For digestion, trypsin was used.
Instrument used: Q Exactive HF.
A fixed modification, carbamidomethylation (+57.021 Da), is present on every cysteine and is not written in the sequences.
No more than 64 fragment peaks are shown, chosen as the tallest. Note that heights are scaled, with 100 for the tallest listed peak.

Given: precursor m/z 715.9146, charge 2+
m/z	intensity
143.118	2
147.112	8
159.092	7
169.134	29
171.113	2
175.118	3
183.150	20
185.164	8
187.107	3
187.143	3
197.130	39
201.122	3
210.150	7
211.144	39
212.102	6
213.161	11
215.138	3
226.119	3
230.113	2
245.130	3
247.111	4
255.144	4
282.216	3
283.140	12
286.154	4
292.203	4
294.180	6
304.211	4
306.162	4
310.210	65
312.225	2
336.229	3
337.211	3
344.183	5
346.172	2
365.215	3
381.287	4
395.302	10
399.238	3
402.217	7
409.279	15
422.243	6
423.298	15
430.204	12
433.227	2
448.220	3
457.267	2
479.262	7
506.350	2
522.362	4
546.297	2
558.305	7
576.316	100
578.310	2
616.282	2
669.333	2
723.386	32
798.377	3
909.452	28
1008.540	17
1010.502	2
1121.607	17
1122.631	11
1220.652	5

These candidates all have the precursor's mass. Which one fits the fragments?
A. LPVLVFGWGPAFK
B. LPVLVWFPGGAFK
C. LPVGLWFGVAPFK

B - LPVLVWFPGGAFK. Matched ions (b and y): 10 for A, 14 for B and 5 for C.

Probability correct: 0.99
Peak annotations:
  147.112 y1
  159.092 imm(W)
  169.134 int(PV-28)
  183.150 a2
  185.164 int(VL-28)
  197.130 int(PV)
  211.144 b2
  212.102 int(PGG)
  213.161 int(VL)
  245.130 int(FP)
  282.216 a3
  283.140 int(PGGA)
  286.154 int(VW)
  292.203 b3-18
  294.180 y2
  310.210 b3
  312.225 int(VLV)
  365.215 y3
  395.302 a4
  399.238 int(LVW)
  409.279 int(PVLV)
  422.243 y4
  423.298 b4
  430.204 int(PGGAF)
  479.262 y5
  522.362 b5
  576.316 y6
  723.386 y7
  909.452 y8
  1008.540 y9
  1121.607 y10